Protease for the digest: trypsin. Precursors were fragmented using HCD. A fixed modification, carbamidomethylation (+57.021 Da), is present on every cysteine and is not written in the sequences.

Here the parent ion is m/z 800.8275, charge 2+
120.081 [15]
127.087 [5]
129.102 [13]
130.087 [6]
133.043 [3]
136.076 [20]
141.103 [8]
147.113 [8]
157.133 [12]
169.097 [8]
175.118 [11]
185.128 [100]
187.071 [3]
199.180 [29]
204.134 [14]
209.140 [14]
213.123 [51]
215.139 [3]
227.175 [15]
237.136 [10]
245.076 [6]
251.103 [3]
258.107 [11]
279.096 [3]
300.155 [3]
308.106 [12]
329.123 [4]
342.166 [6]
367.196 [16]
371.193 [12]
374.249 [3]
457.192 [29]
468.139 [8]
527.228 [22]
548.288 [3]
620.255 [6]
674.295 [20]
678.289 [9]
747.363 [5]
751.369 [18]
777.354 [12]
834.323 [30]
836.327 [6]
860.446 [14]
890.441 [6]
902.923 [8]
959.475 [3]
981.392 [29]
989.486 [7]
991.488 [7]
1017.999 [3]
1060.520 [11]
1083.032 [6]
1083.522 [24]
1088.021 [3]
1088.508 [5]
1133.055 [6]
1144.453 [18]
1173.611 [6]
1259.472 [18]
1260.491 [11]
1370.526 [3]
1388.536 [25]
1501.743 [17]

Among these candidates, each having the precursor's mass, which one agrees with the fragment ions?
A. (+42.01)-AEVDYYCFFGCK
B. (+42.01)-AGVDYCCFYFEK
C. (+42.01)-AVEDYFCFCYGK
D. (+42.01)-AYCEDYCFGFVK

Choice C ((+42.01)-AVEDYFCFCYGK).

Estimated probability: 99%
Peak labels: 120.08 (imm. F); 129.10 (y1-H2O); 130.09 (y1-NH3); 133.04 (imm. C(cam)); 136.08 (imm. Y); 147.11 (y1); 185.13 (a2); 204.13 (y2); 213.12 (b2); 245.08 (internal ED); 251.10 (internal DY-CO); 279.10 (internal DY); 308.11 (internal FC); 342.17 (b3); 367.20 (y3); 457.19 (b4); 468.14 (internal CFC); 527.23 (y4); 620.26 (b5); 674.30 (y5); 834.32 (y6); 981.39 (y7); 1144.45 (y8); 1259.47 (y9); 1370.53 (y10-H2O); 1388.54 (y10)